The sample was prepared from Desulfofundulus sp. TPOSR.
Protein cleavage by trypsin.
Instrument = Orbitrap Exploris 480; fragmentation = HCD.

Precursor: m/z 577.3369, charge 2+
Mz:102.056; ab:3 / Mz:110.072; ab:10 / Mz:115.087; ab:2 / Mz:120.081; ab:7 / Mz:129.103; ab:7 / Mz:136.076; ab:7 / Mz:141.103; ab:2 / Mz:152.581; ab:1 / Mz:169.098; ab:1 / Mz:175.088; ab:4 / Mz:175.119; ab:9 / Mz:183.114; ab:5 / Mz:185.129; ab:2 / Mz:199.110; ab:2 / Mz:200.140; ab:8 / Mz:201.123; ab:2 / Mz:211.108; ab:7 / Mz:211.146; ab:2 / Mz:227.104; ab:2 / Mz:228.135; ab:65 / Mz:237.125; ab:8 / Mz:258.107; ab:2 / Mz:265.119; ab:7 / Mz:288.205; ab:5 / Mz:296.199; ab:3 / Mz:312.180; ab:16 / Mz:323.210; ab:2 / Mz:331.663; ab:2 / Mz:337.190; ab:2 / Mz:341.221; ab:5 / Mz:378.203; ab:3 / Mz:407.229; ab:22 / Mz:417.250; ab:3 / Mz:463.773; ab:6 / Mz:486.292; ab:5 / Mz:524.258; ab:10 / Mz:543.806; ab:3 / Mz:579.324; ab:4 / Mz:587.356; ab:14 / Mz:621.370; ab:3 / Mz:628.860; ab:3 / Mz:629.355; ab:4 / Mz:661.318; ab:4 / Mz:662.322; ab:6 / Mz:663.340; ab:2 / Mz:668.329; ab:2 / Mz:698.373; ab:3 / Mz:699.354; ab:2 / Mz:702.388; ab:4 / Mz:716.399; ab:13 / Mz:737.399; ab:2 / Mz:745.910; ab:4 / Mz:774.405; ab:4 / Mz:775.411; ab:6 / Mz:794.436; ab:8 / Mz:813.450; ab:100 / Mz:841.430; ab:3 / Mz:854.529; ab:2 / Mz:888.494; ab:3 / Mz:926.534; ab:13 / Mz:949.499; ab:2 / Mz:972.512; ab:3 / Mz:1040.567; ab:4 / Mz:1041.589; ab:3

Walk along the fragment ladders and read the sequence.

The 2+ precursor ion, m/z 577.3369, has neutral mass 1152.659 Da.

y series, read from the C-terminus, starting from water plus a proton (19.018):
y1 175.119: +156.101 = R
y2 288.205: +113.086 = L/I
y3 417.250: +129.045 = E
y5 587.356: +170.106 = a gap (could be A + V, or G + L/I, in either order)
y6 716.399: +129.043 = E
y7 813.450: +97.051 = P
y8 926.534: +113.084 = L/I
y9 1040.567: +114.033 = N
How far from the last y ion to MH+? 113.10 = L/I

b ladder (N-terminus first), start = proton (1.007):
b2 228.135: +227.128 = a gap (could be A + R, or L/I + N, or Q + V, in either order)
b3 341.221: +113.086 = L/I

Result: LNLPE(170.106 Da)ELR, incomplete where a mass is shown. Leu and Ile weigh the same, so both are written L.

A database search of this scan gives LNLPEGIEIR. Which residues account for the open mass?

GI weighs 170.106, for the gap of 170.106.
Its calculated mass is 1152.650 Da, and the precursor gives 1152.659.

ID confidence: 99%
Ion assignments: y1 at 175.12, y2 at 288.21, y3 at 417.25, y5 at 587.36, y6 at 716.40, y7 at 813.45, y7++ at 407.23, y8 at 926.53, y8++ at 463.77, y9 at 1040.57, b2 at 228.14, b3 at 341.22, b2-NH3 at 211.11, b3-H2O at 323.21, a2 at 200.14, internal PE-CO at 199.11, internal LP at 211.15, internal PE at 227.10, immonium E at 102.06